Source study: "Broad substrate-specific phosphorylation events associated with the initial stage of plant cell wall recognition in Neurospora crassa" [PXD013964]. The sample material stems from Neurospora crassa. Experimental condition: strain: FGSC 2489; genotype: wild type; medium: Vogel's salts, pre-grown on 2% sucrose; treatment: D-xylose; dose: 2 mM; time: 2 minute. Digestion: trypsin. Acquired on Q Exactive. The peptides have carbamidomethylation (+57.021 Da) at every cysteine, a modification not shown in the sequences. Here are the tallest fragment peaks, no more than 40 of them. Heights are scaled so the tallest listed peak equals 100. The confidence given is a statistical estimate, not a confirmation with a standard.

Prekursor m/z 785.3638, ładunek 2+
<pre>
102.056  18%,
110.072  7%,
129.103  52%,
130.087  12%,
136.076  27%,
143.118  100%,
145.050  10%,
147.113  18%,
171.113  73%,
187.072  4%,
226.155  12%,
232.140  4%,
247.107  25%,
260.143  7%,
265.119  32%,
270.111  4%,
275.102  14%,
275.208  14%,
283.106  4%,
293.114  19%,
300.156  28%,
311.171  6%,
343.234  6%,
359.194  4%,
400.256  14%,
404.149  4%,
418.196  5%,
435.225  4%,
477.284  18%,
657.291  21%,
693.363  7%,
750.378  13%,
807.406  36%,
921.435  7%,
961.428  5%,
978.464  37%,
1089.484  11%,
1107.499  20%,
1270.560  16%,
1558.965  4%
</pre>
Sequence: GIEYEGNGGSEAMKK
Confidence: 99%
Calculated monoisotopic mass: 1568.7141 Da; Error: -0.7 ppm; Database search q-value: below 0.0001; Species: Neurospora crassa; Measured neutral mass: 1568.713 Da
Explained peaks:
147.113,y_1+
275.208,y_2+
477.284,y_4+
693.363,y_6+
750.378,y_7+
807.406,y_8+
921.435,y_9+
978.464,y_10+
1107.499,y_11+
1270.560,y_12+
171.113,b_2+
300.156,b_3+
129.103,y_1-H2O+
130.087,y_1-NH3+
961.428,y_10-NH3+
1089.484,y_11-H2O+
143.118,a_2+
187.072,int(EG)
260.143,int(MK)
265.119,int(EY-CO)
275.102,int(EY-H2O)
293.114,int(EY)
102.056,immonium E
136.076,immonium Y